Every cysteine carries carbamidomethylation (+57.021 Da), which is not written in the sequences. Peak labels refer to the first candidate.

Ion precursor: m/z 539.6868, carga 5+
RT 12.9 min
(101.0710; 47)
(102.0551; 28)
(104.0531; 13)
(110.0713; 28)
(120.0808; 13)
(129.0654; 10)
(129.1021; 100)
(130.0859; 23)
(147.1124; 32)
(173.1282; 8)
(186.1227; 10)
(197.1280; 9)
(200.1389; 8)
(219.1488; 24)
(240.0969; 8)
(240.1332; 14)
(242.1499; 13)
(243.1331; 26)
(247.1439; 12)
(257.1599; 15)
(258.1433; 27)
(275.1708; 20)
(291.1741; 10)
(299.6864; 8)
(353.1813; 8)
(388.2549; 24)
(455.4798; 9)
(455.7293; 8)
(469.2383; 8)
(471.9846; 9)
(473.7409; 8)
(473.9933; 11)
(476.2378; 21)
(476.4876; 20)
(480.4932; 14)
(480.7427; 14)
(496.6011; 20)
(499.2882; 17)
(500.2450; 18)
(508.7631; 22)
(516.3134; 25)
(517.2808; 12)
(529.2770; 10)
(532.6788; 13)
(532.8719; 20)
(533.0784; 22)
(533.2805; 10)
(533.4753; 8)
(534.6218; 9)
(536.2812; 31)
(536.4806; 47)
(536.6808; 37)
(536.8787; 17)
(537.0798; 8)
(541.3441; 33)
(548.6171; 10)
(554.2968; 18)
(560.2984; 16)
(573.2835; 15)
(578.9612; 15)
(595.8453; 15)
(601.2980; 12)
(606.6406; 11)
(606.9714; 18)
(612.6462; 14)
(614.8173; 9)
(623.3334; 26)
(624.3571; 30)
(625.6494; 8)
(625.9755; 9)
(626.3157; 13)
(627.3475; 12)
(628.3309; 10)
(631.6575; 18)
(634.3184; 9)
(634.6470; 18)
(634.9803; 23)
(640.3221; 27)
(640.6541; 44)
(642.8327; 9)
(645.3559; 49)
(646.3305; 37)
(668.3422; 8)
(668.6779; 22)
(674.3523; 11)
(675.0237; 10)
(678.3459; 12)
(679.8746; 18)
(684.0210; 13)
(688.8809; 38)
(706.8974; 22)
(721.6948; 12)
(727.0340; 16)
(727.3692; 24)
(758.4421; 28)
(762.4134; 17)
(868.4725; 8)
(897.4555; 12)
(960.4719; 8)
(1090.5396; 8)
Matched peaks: 147.11: y1+, 275.17: y2+, 388.25: y3+, 516.31: y4+, 645.36: y5+, 758.44: y6+, 706.90: y12++, 517.28: y13+++, 560.30: y14+++, 897.46: y15++, 631.66: y16+++, 186.12: b2+, 508.76: b9++, 573.28: b10++, 536.28: b14+++, 578.96: b15+++, 612.65: b16+++, 646.33: b17+++, 684.02: b18+++, 727.03: b19+++, 129.10: y1-H2O+, 130.09: y1-NH3+, 257.16: y2-H2O+, 258.14: y2-NH3+, 499.29: y4-NH3+, 627.35: y5-H2O+, 628.33: y5-NH3+, 500.25: b9-NH3++, 960.47: b17-NH3++, 674.35: precursor++++, 101.07: imm(Q), 102.06: imm(E), 104.05: imm(M), 110.07: imm(H), 727.37: b19+++ isotope
Rank 1: KGKQTMQVDEHARPQTTLEQLQK (prob. 0.99)
Mods: none; Theoretical neutral mass: 2693.3919 Da; Mass error: +2.1 ppm; Backbone bonds with an ion: 15 of 22; Taxon: Homo sapiens; Observed mass: 2693.398 Da; Stretches of unproven order: K1-G2, K3-Q7, A12-P14

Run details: In terms of species, the sample is from Homo sapiens. Digestion protease: trypsin. Fragmentation | HCD.